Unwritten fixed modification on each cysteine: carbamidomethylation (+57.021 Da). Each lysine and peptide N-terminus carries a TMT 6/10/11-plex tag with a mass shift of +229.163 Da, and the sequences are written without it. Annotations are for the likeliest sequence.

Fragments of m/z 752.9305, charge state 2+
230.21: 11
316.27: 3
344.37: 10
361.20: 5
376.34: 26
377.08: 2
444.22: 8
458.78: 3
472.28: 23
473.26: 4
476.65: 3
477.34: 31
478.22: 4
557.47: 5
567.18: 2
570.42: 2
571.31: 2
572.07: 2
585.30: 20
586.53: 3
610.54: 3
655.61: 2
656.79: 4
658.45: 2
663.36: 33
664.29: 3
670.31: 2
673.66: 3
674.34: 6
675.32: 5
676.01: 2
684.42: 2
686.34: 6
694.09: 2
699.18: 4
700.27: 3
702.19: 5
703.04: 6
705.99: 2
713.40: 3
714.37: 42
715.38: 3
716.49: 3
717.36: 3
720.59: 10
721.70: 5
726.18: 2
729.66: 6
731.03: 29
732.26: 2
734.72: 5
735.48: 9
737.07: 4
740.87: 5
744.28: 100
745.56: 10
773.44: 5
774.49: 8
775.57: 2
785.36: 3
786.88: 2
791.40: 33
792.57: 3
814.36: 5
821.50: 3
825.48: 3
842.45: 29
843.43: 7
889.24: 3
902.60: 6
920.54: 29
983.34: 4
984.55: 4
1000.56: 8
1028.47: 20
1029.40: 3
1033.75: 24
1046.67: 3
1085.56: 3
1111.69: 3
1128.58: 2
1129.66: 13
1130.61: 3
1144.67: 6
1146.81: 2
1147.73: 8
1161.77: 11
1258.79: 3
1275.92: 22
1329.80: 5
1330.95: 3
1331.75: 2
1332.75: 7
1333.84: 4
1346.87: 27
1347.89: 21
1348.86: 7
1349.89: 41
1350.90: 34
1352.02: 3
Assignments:
- 376.34: y1
- 477.34: y2
- 663.36: y3
- 791.40: y4
- 920.54: y5
- 1033.75: y6
- 1161.77: y7
- 344.37: b1
- 472.28: b2
- 585.30: b3
- 714.37: b4
- 842.45: b5
- 1028.47: b6
- 1129.66: b7
- 773.44: y4-H2O
- 774.49: y4-NH3
- 902.60: y5-H2O
- 1144.67: y7-NH3
- 825.48: b5-NH3
- 1111.69: b7-H2O
- 316.27: a1
- 444.22: a2
- 557.47: a3
- 744.28: precursor-H2O++
- 473.26: b2 iso1
- 478.22: y2 iso1
- 664.29: y3 iso1
- 715.38: b4 iso1
- 775.57: y4-NH3 iso1
- 792.57: y4 iso1
- 843.43: b5 iso1
- 1029.40: b6 iso1
- 1130.61: b7 iso1
Putative peptide: NQLEQWTK
Confidence in the match: very strong
Molecular formula: C62[13C]8H111N15[15N]2O19
Calculated mass: 1503.8451 Da
Bonds covered: 7 of 7
Protein: Nuclear RNA export factor (PAPYR_4148, A0ABQ8UQD8)
Location: 591-598
Stretches of unproven order: none

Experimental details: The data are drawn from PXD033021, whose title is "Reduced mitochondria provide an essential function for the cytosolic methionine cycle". Source organism: Paratrimastix pyriformis. Sample details: material: cells; tmt channels: differential centrifugation subcellular fractions (LOPIT). The proteins were cleaved with trypsin. These are CID spectra acquired on Orbitrap Fusion. Fragments were measured at unit resolution, so match them within 0.5 m/z.